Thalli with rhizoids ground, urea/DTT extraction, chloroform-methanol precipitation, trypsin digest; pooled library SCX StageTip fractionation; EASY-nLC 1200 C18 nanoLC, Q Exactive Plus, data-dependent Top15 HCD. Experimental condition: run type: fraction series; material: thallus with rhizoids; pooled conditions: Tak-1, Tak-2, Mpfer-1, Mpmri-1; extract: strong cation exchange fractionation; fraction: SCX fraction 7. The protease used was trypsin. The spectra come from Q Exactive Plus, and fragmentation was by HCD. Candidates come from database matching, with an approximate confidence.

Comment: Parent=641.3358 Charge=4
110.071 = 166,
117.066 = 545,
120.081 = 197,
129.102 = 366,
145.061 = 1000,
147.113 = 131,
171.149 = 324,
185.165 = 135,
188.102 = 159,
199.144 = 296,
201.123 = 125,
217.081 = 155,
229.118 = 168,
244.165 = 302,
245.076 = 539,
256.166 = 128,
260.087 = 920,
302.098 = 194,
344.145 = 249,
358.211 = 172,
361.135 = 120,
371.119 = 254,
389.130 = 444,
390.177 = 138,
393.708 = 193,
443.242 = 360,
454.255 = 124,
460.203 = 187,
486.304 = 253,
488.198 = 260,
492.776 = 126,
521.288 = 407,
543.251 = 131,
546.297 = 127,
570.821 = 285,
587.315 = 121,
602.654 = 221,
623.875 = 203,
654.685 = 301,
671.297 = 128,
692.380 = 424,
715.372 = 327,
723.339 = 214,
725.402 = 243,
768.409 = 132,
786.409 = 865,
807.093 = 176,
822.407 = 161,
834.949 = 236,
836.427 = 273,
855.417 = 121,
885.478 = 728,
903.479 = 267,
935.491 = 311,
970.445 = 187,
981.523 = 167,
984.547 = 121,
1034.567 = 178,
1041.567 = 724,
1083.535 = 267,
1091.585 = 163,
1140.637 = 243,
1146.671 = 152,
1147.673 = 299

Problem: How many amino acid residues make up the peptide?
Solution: Residues: 25.

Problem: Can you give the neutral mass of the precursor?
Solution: 2561.314 Da = 4 × (m/z − 1.00728).

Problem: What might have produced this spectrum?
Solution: SGDEVIGVHSLNDVVGVVANDKNPK (0.99)

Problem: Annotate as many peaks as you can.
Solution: 110.07 H immonium; 117.07 a2; 129.10 y1-H2O; 145.06 b2; 147.11 y1; 171.15 internal-VV-CO; 199.14 internal-VV; 201.12 internal-SL; 217.08 internal-DE-CO; 229.12 internal-EV; 244.17 y2; 245.08 internal-DE; 256.17 internal-VVG; 260.09 b3; 302.10 internal-GDE; 344.15 internal-DEV; 358.21 y3; 361.14 a4; 371.12 b4-H2O; 389.13 b4; 393.71 y7 2+; 443.24 y8 2+; 460.20 a5; 486.30 y4; 488.20 b5; 492.78 y9 2+; 521.29 y10 2+; 570.82 y11 2+; 602.65 y17 3+; 654.69 y19 3+; 692.38 y20 3+; 715.37 y6; 725.40 y21 3+; 768.41 y22 3+; 786.41 y7; 834.95 y16 2+; 885.48 y8; 903.48 y17 2+; 981.52 y19 2+; 984.55 y9; 1041.57 y10; 1140.64 y11

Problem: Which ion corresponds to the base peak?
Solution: The ion b2 gives the peak at m/z 145.061; it corresponds to the first 2 residues (SG), charge 1+.

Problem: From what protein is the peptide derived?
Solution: DnaJ homologue subfamily C GRV2/DNAJC13 N-terminal domain-containing protein (AXG93_857s1430, A0A176WCD4), residues 263 to 287 (other genes whose proteins hold it: 1).